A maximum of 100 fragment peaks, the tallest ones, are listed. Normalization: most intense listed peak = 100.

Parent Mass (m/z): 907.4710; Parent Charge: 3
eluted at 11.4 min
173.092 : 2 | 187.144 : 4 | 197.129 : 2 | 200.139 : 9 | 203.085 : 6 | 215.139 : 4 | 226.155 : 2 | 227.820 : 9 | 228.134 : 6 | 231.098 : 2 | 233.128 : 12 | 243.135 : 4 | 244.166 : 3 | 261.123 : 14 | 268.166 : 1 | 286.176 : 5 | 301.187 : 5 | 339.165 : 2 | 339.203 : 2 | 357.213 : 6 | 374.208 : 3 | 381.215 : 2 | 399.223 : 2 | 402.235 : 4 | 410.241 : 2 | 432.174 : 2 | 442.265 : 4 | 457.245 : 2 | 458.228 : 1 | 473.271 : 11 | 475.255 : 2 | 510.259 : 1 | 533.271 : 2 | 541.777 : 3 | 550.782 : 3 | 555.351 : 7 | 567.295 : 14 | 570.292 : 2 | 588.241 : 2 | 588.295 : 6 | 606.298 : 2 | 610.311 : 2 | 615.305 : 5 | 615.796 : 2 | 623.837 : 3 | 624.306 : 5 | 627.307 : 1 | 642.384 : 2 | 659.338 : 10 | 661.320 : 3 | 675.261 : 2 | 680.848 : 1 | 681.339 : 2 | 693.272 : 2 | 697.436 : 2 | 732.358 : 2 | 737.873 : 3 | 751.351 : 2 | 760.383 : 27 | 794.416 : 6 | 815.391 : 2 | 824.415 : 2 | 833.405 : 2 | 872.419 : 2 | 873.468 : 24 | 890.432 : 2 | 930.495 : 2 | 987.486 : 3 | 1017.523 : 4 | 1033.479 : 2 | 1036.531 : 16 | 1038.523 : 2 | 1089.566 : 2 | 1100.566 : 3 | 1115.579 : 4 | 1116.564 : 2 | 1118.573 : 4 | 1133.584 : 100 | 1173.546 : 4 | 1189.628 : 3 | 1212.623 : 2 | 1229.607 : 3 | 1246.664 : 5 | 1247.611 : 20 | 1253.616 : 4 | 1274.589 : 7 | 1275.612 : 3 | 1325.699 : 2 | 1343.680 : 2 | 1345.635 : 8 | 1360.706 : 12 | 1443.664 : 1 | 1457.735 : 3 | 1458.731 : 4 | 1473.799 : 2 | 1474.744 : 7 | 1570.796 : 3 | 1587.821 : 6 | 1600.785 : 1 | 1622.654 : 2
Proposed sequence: AKIELSSSNSTEINLPYITADATGPK
Estimated confidence: 99%
Modified residues: none
Elemental formula: C118H194N30O43
Share of listed intensity explained: 79%
Precursor neutral mass: 2719.391 Da
Residues whose order the peaks leave open: A1-K2, I3-E4, S7-N9, P25-K26
Ion assignments: 244.166 -> y2; 301.187 -> y3; 402.235 -> y4; 473.271 -> y5; 588.295 -> y6; 659.338 -> y7; 760.383 -> y8; 873.468 -> y9; 1036.531 -> y10; 1133.584 -> y11; 567.295 -> y11++; 1246.664 -> y12; 623.837 -> y12++; 1473.799 -> y14; 200.139 -> b2; 442.265 -> b4; 555.351 -> b5; 642.384 -> b6; 930.495 -> b9; 1017.523 -> b10; 1118.573 -> b11; 1247.611 -> b12; 624.306 -> b12++; 1360.706 -> b13; 680.848 -> b13++; 1474.744 -> b14; 737.873 -> b14++; 1587.821 -> b15; 794.416 -> b15++; 226.155 -> y2-H2O; 228.134 -> y5-H2O++; 570.292 -> y6-H2O; 510.259 -> y10-NH3++; 1115.579 -> y11-H2O; 1116.564 -> y11-NH3; 987.486 -> y19-H2O++; 1100.566 -> b11-H2O; 550.782 -> b11-H2O++; 1229.607 -> b12-H2O; 615.305 -> b12-H2O++; 615.796 -> b12-NH3++; 1343.680 -> b13-NH3; 1570.796 -> b15-NH3; 173.092 -> internal TA; 187.144 -> internal IT-CO; 197.129 -> internal IT-H2O; 215.139 -> internal IT; 231.098 -> internal TE; 233.128 -> internal PY-CO; 243.135 -> internal IE; 261.123 -> internal PY; 268.166 -> internal ITA-H2O; 286.176 -> internal ITA; 374.208 -> internal LPY; 432.174 -> internal NSTE; 458.228 -> internal TEIN; 475.255 -> internal PYIT; 661.320 -> internal PYITAD

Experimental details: enzyme=trypsin. Measured on Orbitrap Exploris 240.